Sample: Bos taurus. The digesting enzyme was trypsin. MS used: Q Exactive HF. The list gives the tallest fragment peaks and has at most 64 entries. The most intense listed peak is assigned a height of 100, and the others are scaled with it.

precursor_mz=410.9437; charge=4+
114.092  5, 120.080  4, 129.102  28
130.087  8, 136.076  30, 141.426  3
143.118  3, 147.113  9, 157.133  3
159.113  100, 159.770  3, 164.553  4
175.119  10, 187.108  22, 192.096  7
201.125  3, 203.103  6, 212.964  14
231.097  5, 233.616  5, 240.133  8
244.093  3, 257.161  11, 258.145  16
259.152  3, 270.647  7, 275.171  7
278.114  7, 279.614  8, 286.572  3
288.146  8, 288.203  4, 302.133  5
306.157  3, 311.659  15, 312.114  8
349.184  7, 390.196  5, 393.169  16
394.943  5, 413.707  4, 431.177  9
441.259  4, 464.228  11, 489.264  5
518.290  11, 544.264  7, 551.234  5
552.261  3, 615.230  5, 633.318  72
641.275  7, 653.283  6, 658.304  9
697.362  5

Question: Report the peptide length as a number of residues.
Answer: Its length is 14 residues.

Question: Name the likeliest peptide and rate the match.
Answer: HC(pam)VM(ox)GVTEAHVDQK - 99%

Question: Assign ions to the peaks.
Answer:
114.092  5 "n/a", 120.080  4 "n/a", 129.102  28 "y1-H2O"
130.087  8 "y1-NH3", 136.076  30 "n/a", 141.426  3 "n/a"
143.118  3 "n/a", 147.113  9 "y1", 157.133  3 "n/a"
159.113  100 "n/a", 159.770  3 "n/a", 164.553  4 "n/a"
175.119  10 "n/a", 187.108  22 "n/a", 192.096  7 "n/a"
201.125  3 "n/a", 203.103  6 "n/a", 212.964  14 "n/a"
231.097  5 "n/a", 233.616  5 "n/a", 240.133  8 "n/a"
244.093  3 "n/a", 257.161  11 "y2-H2O", 258.145  16 "y2-NH3"
259.152  3 "n/a", 270.647  7 "n/a", 275.171  7 "y2"
278.114  7 "n/a", 279.614  8 "b4(2+)", 286.572  3 "n/a"
288.146  8 "n/a", 288.203  4 "n/a", 302.133  5 "n/a"
306.157  3 "n/a", 311.659  15 "n/a", 312.114  8 "b2"
349.184  7 "y6(2+)", 390.196  5 "y3", 393.169  16 "b3-H2O"
394.943  5 "p-CH4SO(4+)", 413.707  4 "y7(2+)", 431.177  9 "n/a"
441.259  4 "n/a", 464.228  11 "y8(2+)", 489.264  5 "y4"
518.290  11 "n/a", 544.264  7 "n/a", 551.234  5 "n/a"
552.261  3 "n/a", 615.230  5 "b5", 633.318  72 "n/a"
641.275  7 "n/a", 653.283  6 "n/a", 658.304  9 "n/a"
697.362  5 "y6"

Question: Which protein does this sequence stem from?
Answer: Glutamine amidotransferase class 1 domain containing 3 (GATD3, F6Q0E0), residues 398 to 411; the same sequence is also encoded elsewhere (other genes: 1).

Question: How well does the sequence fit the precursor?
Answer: Calculation gives m/z 410.9434, hence an error of +0.6 ppm.